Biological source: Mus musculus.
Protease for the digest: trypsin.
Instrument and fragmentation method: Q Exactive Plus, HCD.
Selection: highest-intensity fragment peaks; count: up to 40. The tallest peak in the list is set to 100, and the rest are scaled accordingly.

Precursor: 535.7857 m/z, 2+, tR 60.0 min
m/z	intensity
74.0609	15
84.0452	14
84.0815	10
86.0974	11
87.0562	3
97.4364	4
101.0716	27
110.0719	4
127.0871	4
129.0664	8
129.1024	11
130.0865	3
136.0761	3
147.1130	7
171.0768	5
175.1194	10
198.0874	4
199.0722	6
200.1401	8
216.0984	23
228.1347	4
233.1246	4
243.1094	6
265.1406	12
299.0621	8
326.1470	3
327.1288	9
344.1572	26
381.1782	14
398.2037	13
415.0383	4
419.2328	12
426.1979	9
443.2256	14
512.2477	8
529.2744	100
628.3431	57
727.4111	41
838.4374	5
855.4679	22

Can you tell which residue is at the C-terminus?
That is arginine (R).

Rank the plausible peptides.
{"TNQVVPQER": "confident, 99%"}

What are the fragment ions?
74.0609,a1
84.0452,imm E-H2O
87.0562,imm N
101.0716,imm Q
175.1194,y1
198.0874,b2-H2O
199.0722,b2-NH3
200.1401,internal QV-CO
216.0984,b2
228.1347,internal QV
243.1094,internal NQ
265.1406,y4++
326.1470,b3-H2O
327.1288,b3-NH3
344.1572,b3
419.2328,y7-H2O++
426.1979,b4-NH3
443.2256,b4
512.2477,y4-NH3
529.2744,y4
628.3431,y5
727.4111,y6
838.4374,y7-NH3
855.4679,y7